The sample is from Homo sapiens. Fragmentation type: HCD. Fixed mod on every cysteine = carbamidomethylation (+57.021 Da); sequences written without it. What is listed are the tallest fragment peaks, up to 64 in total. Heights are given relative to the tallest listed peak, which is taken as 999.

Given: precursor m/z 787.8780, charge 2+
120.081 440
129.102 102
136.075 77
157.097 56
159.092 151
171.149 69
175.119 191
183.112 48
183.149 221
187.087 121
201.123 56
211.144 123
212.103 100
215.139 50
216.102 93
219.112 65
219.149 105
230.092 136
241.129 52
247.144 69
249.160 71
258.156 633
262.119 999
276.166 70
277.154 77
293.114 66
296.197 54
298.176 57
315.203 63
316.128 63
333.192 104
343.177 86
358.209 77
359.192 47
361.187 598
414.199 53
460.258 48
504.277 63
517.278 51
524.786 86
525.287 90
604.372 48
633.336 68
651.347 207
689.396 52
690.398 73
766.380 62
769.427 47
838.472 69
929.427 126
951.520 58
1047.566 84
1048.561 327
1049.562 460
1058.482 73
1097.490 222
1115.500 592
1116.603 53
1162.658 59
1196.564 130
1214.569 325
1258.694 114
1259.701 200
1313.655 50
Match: (carb)-AFVVGEYDFVETR [very high]
Molecular formula: C72H103N17O23 | Precursor mass error: +0.1 ppm | Share of listed intensity explained: 60% | Cleavages seen: 10 of 12
Peak identities:
120.081 440 F immonium
129.102 102 int VG-CO
136.075 77 Y immonium
157.097 56 int VG
159.092 151 unassigned
171.149 69 unassigned
175.119 191 y1
183.112 48 unassigned
183.149 221 unassigned
187.087 121 unassigned
201.123 56 unassigned
211.144 123 unassigned
212.103 100 unassigned
215.139 50 unassigned
216.102 93 unassigned
219.112 65 unassigned
219.149 105 int FV-CO
230.092 136 unassigned
241.129 52 unassigned
247.144 69 int FV
249.160 71 unassigned
258.156 633 y2-H2O
262.119 999 b2
276.166 70 y2
277.154 77 unassigned
293.114 66 int EY
296.197 54 unassigned
298.176 57 unassigned
315.203 63 unassigned
316.128 63 unassigned
333.192 104 a3
343.177 86 b3-H2O
358.209 77 unassigned
359.192 47 unassigned
361.187 598 b3
414.199 53 unassigned
460.258 48 b4
504.277 63 y4
517.278 51 b5
524.786 86 unassigned
525.287 90 unassigned
604.372 48 unassigned
633.336 68 y5-H2O
651.347 207 y5
689.396 52 unassigned
690.398 73 unassigned
766.380 62 y6
769.427 47 unassigned
838.472 69 unassigned
929.427 126 y7
951.520 58 unassigned
1047.566 84 unassigned
1048.561 327 unassigned
1049.562 460 unassigned
1058.482 73 y8
1097.490 222 y9-H2O
1115.500 592 y9
1116.603 53 unassigned
1162.658 59 unassigned
1196.564 130 y10-H2O
1214.569 325 y10
1258.694 114 unassigned
1259.701 200 unassigned
1313.655 50 unassigned